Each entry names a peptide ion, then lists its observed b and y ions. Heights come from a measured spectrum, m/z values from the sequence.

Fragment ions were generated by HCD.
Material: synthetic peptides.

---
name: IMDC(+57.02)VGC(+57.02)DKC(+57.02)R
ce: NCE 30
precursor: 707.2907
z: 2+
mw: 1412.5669
mz: [175.119,245.132,335.150,360.159,447.700,463.245,520.189,527.715,578.271,585.228,650.749,738.302,795.324,894.392,1054.423,1169.450,1300.490]
rel: [0.080,0.130,0.070,0.140,0.020,0.220,0.080,0.380,0.070,0.610,0.710,0.110,1.000,0.270,0.260,0.640,0.080]
ion: ["y1","b2","y2","b3","y7++","y3","b4","y8++","y4","y9++","y10++","y5","y6","y7","y8","y9","y10"]

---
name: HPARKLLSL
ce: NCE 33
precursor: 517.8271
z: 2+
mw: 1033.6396
mz: [110.071,132.102,219.134,235.119,352.222,408.764,449.298,452.280,703.436,729.498,800.535,816.520,897.588]
rel: [0.880,0.110,0.160,0.160,0.030,0.100,0.500,0.150,0.040,0.030,0.140,0.020,1.000]
ion: ["immonium H","y1","y2","b2","b6++","b7++","y8++","b8++","b6","y6","y7","b7","y8"]

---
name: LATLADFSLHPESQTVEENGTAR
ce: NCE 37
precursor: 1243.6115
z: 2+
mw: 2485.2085
mz: [175.119,185.128,246.156,286.176,399.260,518.268,585.324,647.311,709.331,776.353,875.422,976.469,1104.528,1191.560,1320.603,1417.655,1554.714,1667.798,1754.830]
rel: [0.070,0.130,0.040,0.200,0.060,0.170,0.030,0.180,0.050,0.090,0.050,0.080,0.040,0.190,0.070,1.000,0.240,0.060,0.030]
ion: ["y1","b2","y2","b3","b4","y5","b6","y6","y13++","y7","y8","y9","y10","y11","y12","y13","y14","y15","y16"]